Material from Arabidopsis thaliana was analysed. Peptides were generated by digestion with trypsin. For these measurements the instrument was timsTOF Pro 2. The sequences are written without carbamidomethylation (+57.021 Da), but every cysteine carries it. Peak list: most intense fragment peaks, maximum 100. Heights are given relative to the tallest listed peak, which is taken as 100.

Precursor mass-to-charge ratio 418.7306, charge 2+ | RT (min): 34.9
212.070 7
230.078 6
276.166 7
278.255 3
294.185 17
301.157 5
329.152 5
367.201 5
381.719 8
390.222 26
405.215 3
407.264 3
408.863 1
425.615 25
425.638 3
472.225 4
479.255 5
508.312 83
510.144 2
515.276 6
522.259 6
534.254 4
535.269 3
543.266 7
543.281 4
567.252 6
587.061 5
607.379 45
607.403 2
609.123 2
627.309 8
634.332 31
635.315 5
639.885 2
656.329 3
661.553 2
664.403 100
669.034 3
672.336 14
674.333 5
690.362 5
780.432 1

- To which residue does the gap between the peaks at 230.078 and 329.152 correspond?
  The gap equals 99.074 and corresponds to valine (V), which has a residue mass of 99.068.

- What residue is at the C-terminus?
  Residue: lysine (K).

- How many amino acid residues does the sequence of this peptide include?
  8 amino acid residues.

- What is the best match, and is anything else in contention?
  GN(+0.98)GVTLFK
Reliability: secure, 98%
Lower-ranked matches: n/a

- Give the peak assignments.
  212.070 b(3)-H2O, 230.078 b(3), 294.185 y(2), 329.152 b(4), 390.222 y(7)²⁺, 407.264 y(3), 508.312 y(4), 543.281 b(6), 607.379 y(5), 664.403 y(6), 672.336 b(7)-H2O

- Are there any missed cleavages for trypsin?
  None.

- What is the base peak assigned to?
  m/z 664.403 is due to y(6), that is, the last 6 residues (GVTLFK), charge 1+.

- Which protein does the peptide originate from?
  ATP-dependent Clp protease ATP-binding subunit CLPT1, chloroplastic (CLPT1, Q93WL3), residues 132 to 139 (not unique: other genes encoding it, 2).